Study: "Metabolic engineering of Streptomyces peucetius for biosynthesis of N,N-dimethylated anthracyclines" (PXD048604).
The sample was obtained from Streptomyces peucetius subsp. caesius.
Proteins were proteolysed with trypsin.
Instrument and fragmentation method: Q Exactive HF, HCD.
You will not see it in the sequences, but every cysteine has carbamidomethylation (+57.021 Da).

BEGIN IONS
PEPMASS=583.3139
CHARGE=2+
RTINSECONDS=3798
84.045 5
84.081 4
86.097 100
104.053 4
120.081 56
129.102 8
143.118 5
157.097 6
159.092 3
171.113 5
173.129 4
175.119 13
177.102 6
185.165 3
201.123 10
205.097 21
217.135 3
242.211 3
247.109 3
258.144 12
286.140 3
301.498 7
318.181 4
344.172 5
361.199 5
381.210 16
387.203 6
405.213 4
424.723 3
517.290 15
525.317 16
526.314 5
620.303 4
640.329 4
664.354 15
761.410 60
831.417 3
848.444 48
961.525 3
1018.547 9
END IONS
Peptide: FGISPFGVWR, 99%
Elemental formula: C58H80N14O12; Monoisotopic mass: 1164.6080 Da; Matched intensity: 87%; From protein: Family 10 glycosylhydrolase (OGH68_06620, A0ABY6I2G1); Species: Streptomyces peucetius
Ions assigned:
86.097,imm L/I
761.410,y6
120.081,imm F
848.444,y7
205.097,b2
381.210,y6²⁺
664.354,y5
517.290,y4
175.119,y1
258.144,internal-GIS
201.123,internal-IS
1018.547,y9
129.102,internal-GV-CO
177.102,a2
157.097,internal-GV
387.203,b4-H2O
361.199,y2
143.118,internal-GI-CO
171.113,internal-GI
344.172,y2-NH3
405.213,b4
318.181,b3
173.129,internal-IS-CO
159.092,imm W
831.417,y7-NH3
424.723,y7²⁺
961.525,y8